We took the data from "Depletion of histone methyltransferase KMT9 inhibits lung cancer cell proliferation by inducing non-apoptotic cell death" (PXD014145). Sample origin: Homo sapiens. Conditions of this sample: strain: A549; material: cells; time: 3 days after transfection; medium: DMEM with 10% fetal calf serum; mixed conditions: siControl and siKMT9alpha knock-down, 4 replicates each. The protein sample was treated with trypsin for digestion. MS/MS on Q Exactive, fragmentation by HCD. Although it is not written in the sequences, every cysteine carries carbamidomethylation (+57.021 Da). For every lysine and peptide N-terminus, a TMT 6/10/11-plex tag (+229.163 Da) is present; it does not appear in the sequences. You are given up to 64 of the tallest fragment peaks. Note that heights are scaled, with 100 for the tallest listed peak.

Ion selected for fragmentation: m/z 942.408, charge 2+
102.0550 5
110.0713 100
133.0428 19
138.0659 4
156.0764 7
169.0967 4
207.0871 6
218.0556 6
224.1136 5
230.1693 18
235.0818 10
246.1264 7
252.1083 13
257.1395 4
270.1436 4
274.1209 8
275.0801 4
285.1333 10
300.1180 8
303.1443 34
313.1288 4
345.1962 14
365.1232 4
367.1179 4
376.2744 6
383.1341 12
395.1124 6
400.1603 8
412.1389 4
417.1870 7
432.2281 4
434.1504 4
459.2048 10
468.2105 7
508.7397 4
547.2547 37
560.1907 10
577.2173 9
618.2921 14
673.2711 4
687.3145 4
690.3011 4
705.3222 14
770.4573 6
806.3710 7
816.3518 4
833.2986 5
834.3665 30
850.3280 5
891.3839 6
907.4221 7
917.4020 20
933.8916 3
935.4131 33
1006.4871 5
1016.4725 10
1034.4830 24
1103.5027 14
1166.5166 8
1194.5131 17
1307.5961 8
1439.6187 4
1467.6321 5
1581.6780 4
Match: DSDASETVCLCNHF
Posterior probability: 99%
PTMs: only the fixed ones
Chemical formula: C74[13C]4H119N20[15N]O29S2
Intensity explained: 80%
Backbone bonds with an ion: 12 of 13
Specificity: one end was not made by the enzyme
Order not shown by the fragments: H13-F14
Explained peaks:
102.0550 5 immonium E
110.0713 100 immonium H
133.0428 19 immonium C(cam)
138.0659 4 unassigned
156.0764 7 unassigned
169.0967 4 unassigned
207.0871 6 unassigned
218.0556 6 unassigned
224.1136 5 internal-NH-CO
230.1693 18 intact tag
235.0818 10 unassigned
246.1264 7 internal-CL-CO
252.1083 13 internal-NH
257.1395 4 unassigned
270.1436 4 unassigned
274.1209 8 internal-CL
275.0801 4 internal-CN
285.1333 10 y2-H2O
300.1180 8 unassigned
303.1443 34 y2
313.1288 4 unassigned
345.1962 14 b1
365.1232 4 unassigned
367.1179 4 unassigned
376.2744 6 unassigned
383.1341 12 unassigned
395.1124 6 unassigned
400.1603 8 y3-NH3
412.1389 4 internal-CNH
417.1870 7 y3
432.2281 4 b2
434.1504 4 internal-CLC
459.2048 10 unassigned
468.2105 7 unassigned
508.7397 4 unassigned
547.2547 37 b3
560.1907 10 y4-NH3
577.2173 9 y4
618.2921 14 b4
673.2711 4 y5-NH3
687.3145 4 b5-H2O
690.3011 4 y5
705.3222 14 b5
770.4573 6 unassigned
806.3710 7 a6
816.3518 4 b6-H2O
833.2986 5 y6-NH3
834.3665 30 b6
850.3280 5 y6
891.3839 6 unassigned
907.4221 7 a7
917.4020 20 b7-H2O
933.8916 3 prec-NH3²⁺
935.4131 33 b7
1006.4871 5 a8
1016.4725 10 b8-H2O
1034.4830 24 b8
1103.5027 14 unassigned
1166.5166 8 a9
1194.5131 17 b9
1307.5961 8 b10
1439.6187 4 unassigned
1467.6321 5 b11
1581.6780 4 b12